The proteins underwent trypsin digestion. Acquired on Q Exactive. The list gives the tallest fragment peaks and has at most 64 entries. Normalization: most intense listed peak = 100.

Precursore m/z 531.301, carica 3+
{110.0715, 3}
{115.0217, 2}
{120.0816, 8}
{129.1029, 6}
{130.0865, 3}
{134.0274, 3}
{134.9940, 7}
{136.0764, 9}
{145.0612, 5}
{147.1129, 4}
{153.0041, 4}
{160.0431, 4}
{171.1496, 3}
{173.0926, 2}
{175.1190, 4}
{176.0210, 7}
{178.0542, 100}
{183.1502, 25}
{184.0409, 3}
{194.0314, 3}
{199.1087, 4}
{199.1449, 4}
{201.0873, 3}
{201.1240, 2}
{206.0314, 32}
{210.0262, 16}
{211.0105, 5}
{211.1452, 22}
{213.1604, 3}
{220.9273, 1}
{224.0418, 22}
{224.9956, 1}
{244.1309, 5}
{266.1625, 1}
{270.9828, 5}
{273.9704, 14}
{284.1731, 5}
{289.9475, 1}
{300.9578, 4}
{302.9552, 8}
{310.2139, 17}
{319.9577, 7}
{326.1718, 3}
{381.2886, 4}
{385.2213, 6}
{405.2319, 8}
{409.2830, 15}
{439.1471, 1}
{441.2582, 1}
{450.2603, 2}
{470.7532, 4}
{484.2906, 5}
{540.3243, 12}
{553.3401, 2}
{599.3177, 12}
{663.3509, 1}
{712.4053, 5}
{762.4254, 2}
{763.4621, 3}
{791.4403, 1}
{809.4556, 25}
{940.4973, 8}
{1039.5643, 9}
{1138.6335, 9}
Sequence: SGVPIVVMPLDVTHK, confident, 99%
Formula: C72H122N18O20S | Calculated monoisotopic mass: 1590.8803 Da | Bond coverage: 12 of 14 | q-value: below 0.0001 | Order taken from the database: S1-G2, P4-I5
Matched peaks:
y1	147.1129
y2	284.1731
y3	385.2213
y4	484.2906
y5	599.3177
y6	712.4053
y7	809.4556
y7^2+	405.2319
y8	940.4973
y8^2+	470.7532
y9	1039.5643
y10	1138.6335
y12^3+	450.2603
b2	145.0612
b3	244.1309
b6	553.3401
y1-H2O	129.1029
y1-NH3	130.0865
y2-H2O	266.1625
y7-H2O	791.4403
internal VPI	310.2139
internal PLD	326.1718
internal VPIV	409.2830
internal VMPL	441.2582
internal PIVVM	540.3243
internal PLDVTH	663.3509
imm H	110.0715